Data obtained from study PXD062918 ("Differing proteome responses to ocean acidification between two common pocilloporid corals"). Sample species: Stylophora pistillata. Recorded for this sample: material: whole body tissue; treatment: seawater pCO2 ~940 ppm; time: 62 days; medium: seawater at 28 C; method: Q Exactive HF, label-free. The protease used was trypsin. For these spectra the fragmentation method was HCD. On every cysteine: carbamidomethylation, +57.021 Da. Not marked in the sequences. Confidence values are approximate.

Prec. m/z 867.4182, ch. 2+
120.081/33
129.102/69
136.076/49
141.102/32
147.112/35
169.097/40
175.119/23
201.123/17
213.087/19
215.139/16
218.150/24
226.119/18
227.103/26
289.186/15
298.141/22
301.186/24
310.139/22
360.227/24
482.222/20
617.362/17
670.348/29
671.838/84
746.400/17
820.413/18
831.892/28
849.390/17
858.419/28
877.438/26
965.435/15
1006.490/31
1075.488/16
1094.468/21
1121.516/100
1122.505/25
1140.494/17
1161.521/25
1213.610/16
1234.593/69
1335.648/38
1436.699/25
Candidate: APETTLDEMESAVAAAK (prob. 99%)
Molecular formula: C72H120N18O29S
Error: +1.7 ppm
Explained intensity: 60%
Protein match: methylmalonate-semialdehyde dehydrogenase (CoA acylating) (Aldh6a1, A0A2B4SDV5)
Location: 66-82
Protein's organism: Stylophora pistillata
Measured neutral mass: 1732.822 Da
Order not shown by the fragments: S11-V13
Peak annotations: 129.102 -> y1-H2O; 141.102 -> a2; 147.112 -> y1; 169.097 -> b2; 201.123 -> y2-NH3; 215.139 -> internal TL; 218.150 -> y2; 227.103 -> internal PE; 289.186 -> y3; 298.141 -> b3; 360.227 -> y4; 482.222 -> b5-H2O; 617.362 -> y7; 746.400 -> y8; 831.892 -> y16²⁺; 858.419 -> prec-H2O²⁺; 877.438 -> y9; 1006.490 -> y10; 1121.516 -> y11; 1234.593 -> y12; 1335.648 -> y13; 1436.699 -> y14